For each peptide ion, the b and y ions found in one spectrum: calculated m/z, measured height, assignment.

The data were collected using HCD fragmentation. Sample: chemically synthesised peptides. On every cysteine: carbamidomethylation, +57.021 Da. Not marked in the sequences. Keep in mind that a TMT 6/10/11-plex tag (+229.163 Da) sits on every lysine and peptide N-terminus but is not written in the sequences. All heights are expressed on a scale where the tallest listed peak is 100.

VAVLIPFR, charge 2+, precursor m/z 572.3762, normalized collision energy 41
175.119 : 70 (y1) | 322.187 : 3 (y2) | 329.239 : 35 (b1) | 400.276 : 46 (b2)
419.240 : 39 (y3) | 499.344 : 91 (b3) | 532.324 : 9 (y4) | 612.428 : 100 (b4)
645.408 : 11 (y5) | 725.512 : 28 (b5) | 744.477 : 10 (y6) | 815.514 : 31 (y7)

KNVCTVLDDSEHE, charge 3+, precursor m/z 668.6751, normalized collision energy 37
148.060 : 6 (y1) | 285.119 : 100 (y2) | 294.218 : 12 (b1 2+) | 351.239 : 21 (b2 2+)
400.773 : 17 (b3 2+) | 414.162 : 5 (y3) | 480.789 : 44 (b4 2+) | 501.194 : 12 (y4)
531.312 : 94 (b5 2+) | 580.847 : 92 (b6 2+) | 587.428 : 9 (b1) | 616.221 : 6 (y5)
637.389 : 31 (b7 2+) | 694.902 : 55 (b8 2+) | 701.471 : 7 (b2) | 731.248 : 4 (y6)
752.416 : 74 (b9 2+) | 795.932 : 22 (b10 2+) | 800.539 : 5 (b3) | 844.332 : 4 (y7)
860.453 : 12 (b11 2+) | 960.570 : 4 (b4) | 1061.618 : 4 (b5) | 1160.686 : 3 (b6)

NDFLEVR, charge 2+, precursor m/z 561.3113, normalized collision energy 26
175.119 : 25 (y1) | 274.187 : 100 (y2) | 344.213 : 4 (b1) | 459.240 : 31 (b2)
606.308 : 12 (b3) | 663.382 : 25 (y5) | 719.393 : 16 (b4) | 778.409 : 4 (y6)
848.435 : 92 (b5) | 947.504 : 12 (b6)

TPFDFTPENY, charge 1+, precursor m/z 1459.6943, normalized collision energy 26
331.218 : 12 (b1) | 522.219 : 13 (y4) | 575.339 : 6 (b3) | 623.267 : 4 (y5)
690.366 : 53 (b4) | 837.434 : 28 (b5) | 938.482 : 100 (b6) | 1129.484 : 30 (y9)
1164.578 : 14 (b8) | 1278.620 : 18 (b9)

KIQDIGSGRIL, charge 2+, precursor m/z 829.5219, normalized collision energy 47
245.186 : 8 (y2) | 401.287 : 9 (y3) | 458.309 : 9 (y4) | 528.845 : 6 (b5 2+)
557.355 : 18 (b6 2+) | 587.428 : 58 (b1) | 600.871 : 5 (b7 2+) | 602.362 : 51 (y6)
629.382 : 4 (b8 2+) | 700.512 : 10 (b2) | 715.446 : 100 (y7) | 828.571 : 4 (b3)
830.473 : 6 (y8) | 943.598 : 43 (b4) | 958.532 : 6 (y9) | 1071.616 : 6 (y10)

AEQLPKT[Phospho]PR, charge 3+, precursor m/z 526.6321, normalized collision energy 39
175.119 : 23 (y1) | 272.172 : 100 (y2) | 301.207 : 6 (b1) | 430.250 : 12 (b2)
454.252 : 1 (y5 2+) | 558.308 : 25 (b3) | 563.355 : 13 (b6 2+) | 671.393 : 22 (b4)

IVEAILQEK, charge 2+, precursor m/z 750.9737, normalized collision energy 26
343.254 : 100 (b1) | 376.276 : 66 (y1) | 442.323 : 59 (b2) | 505.318 : 44 (y2)
571.365 : 63 (b3) | 579.850 : 3 (y8 2+) | 633.377 : 64 (y3) | 642.402 : 50 (b4)
746.461 : 78 (y4) | 755.486 : 74 (b5) | 859.545 : 42 (y5) | 868.570 : 54 (b6)
930.582 : 56 (y6) | 996.629 : 32 (b7) | 1059.625 : 46 (y7) | 1125.672 : 33 (b8)
1158.693 : 79 (y8)

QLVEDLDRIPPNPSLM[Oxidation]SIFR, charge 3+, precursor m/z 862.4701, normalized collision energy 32
175.119 : 33 (y1) | 358.229 : 50 (b1) | 471.313 : 17 (b2) | 570.381 : 17 (b3)
599.835 : 100 (b8 2+) | 637.832 : 33 (y11 2+) | 656.377 : 50 (b9 2+) | 699.424 : 17 (b4)
772.424 : 50 (y13 2+) | 810.451 : 33 (b12 2+) | 814.451 : 83 (b5) | 886.480 : 50 (y15 2+)
1042.562 : 33 (b7)

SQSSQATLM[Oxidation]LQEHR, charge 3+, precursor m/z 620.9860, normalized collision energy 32
175.119 : 36 (y1) | 285.143 : 2 (y4 2+) | 312.178 : 53 (y2) | 317.202 : 4 (b1)
341.685 : 9 (y5 2+) | 415.203 : 24 (y6 2+) | 441.220 : 38 (y3) | 445.261 : 25 (b2)
471.745 : 21 (y7 2+) | 522.269 : 17 (y8 2+) | 532.293 : 49 (b3) | 557.787 : 9 (y9 2+)
569.279 : 69 (y4) | 619.325 : 62 (b4) | 621.817 : 1 (y10 2+) | 665.333 : 6 (y11 2+)
682.363 : 100 (y5) | 747.383 : 87 (b5) | 818.421 : 70 (b6) | 829.398 : 82 (y6)
843.920 : 3 (b13 2+) | 919.468 : 60 (b7) | 942.483 : 44 (y7) | 1032.552 : 20 (b8)
1043.530 : 32 (y8) | 1114.567 : 18 (y9) | 1179.588 : 9 (b9) | 1242.626 : 2 (y10)
1292.672 : 2 (b10)

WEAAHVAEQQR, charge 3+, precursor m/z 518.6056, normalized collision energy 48
175.119 : 29 (y1) | 303.178 : 5 (y2) | 412.716 : 8 (b5 2+) | 416.250 : 24 (b1)
431.236 : 15 (y3) | 462.250 : 1 (b6 2+) | 545.292 : 98 (b2) | 560.279 : 9 (y4)
616.329 : 100 (b3) | 631.316 : 42 (y5) | 687.366 : 63 (b4) | 730.384 : 23 (y6)
824.425 : 2 (b5) | 867.443 : 2 (y7) | 938.480 : 1 (y8)

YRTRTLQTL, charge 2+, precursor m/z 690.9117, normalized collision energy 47
132.102 : 75 (y1) | 233.150 : 60 (y2) | 361.208 : 6 (y3) | 393.234 : 77 (b1)
403.745 : 22 (b4 2+) | 454.269 : 19 (b5 2+) | 494.799 : 7 (y8 2+) | 510.811 : 71 (b6 2+)
549.335 : 32 (b2) | 574.841 : 20 (b7 2+) | 575.340 : 100 (y5) | 625.364 : 21 (b8 2+)
650.382 : 32 (b3) | 731.441 : 25 (y6) | 832.489 : 23 (y7) | 1020.615 : 9 (b6)

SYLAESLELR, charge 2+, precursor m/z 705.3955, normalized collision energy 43
175.119 : 100 (y1) | 288.203 : 72 (y2) | 317.202 : 34 (b1) | 480.266 : 33 (b2)
593.350 : 32 (b3) | 617.362 : 24 (y5) | 664.387 : 37 (b4) | 746.404 : 9 (y6)
793.429 : 39 (b5) | 817.441 : 10 (y7) | 880.461 : 38 (b6) | 930.525 : 12 (y8)
1093.589 : 8 (y9) | 1122.588 : 10 (b8) | 1235.672 : 7 (b9)